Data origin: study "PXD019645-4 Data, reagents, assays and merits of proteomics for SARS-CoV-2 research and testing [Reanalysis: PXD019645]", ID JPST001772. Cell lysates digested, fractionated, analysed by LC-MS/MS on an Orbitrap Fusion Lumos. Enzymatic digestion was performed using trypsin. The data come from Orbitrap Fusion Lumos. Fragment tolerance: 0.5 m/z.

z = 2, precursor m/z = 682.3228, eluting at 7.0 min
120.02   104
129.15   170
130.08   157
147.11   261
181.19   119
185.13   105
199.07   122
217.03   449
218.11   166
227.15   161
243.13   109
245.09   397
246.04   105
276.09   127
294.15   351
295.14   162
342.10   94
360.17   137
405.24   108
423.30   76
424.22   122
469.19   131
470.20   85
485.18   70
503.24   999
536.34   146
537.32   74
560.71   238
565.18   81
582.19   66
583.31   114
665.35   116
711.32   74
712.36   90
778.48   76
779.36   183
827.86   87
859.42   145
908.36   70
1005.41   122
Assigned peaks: 147.11 (y1 +K) | 294.15 (y2 +F) | 423.30 (y3 +E) | 536.34 (y4 +I) | 778.48 (y6 +NK) | 503.24 (y8(2+) +PE) | 245.09 (b2 +DE) | 360.17 (b3 +D) | 129.15 (y1-H2O) | 276.09 (y2-H2O) | 405.24 (y3-H2O) | 227.15 (b2-H2O) | 342.10 (b3-H2O) | 217.03 (a2) | 120.02 (imm. F)
Top hit: DEDPENKIEFK
Probability: 99%
Competing matches: none in contention
Bond coverage: 7 of 10 | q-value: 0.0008 | Precursor neutral mass: 1362.631 Da